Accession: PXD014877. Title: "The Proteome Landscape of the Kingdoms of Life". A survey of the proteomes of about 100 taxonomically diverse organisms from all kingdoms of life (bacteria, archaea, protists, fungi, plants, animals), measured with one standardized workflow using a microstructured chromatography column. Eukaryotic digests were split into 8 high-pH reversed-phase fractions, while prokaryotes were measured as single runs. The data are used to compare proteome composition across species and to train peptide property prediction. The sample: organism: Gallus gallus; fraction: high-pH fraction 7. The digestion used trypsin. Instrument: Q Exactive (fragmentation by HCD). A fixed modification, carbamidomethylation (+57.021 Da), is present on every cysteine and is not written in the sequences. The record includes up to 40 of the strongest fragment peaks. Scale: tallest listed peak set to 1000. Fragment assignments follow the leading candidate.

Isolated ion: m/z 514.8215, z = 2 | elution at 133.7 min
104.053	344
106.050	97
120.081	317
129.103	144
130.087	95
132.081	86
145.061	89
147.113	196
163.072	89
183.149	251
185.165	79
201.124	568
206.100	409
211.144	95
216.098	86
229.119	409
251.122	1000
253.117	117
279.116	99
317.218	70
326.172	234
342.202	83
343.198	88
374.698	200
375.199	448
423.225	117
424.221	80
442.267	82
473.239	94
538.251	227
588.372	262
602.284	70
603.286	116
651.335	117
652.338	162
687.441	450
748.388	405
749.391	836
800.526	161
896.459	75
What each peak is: 147.11 is y1, 317.22 is y3, 588.37 is y6, 687.44 is y7, 800.53 is y8, 229.12 is b2, 342.20 is b3, 129.10 is y1-H2O, 130.09 is y1-NH3, 201.12 is a2, 343.20 is int ATVA
Ranked matches:
- DLIVATVAVK (prob. 0.75)
- DLIVASIAVK (prob. 0.15)
Precursor neutral mass: 1027.628 Da